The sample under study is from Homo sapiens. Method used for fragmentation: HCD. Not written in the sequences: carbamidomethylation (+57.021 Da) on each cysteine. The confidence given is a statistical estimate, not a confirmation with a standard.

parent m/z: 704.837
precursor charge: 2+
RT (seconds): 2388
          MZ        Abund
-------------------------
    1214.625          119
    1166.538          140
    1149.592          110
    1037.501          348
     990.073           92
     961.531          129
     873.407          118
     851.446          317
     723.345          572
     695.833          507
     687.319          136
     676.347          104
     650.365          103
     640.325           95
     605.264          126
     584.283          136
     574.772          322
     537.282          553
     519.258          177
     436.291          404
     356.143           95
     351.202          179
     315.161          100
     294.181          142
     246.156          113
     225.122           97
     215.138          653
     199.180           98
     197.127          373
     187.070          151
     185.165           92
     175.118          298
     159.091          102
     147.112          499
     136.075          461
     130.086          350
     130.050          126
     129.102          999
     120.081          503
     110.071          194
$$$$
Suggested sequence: ELEGEKGEWGFK
Confidence: confident, 99%
Other candidates: none in contention
Chemical formula: C64H93N15O21; Matched intensity: 66%; Protein match: COP9 signalosome complex subunit 2 (COPS2, P61201); Residues: 59-70; Taxon: Homo sapiens; Observed mass: 1407.659 Da
Labelled peaks: [(129.102, "y1-H2O"), (215.138, "a2"), (723.345, "y6"), (537.282, "y4"), (695.833, "prec-H2O++"), (120.081, "imm F"), (147.112, "y1"), (130.086, "y1-NH3"), (1037.501, "y9"), (574.772, "y10-H2O++"), (851.446, "y7"), (351.202, "y3"), (519.258, "y9++"), (187.070, "internal EG"), (294.181, "y2"), (1166.538, "y10"), (159.091, "imm W"), (225.122, "b2-H2O"), (640.325, "y11++")]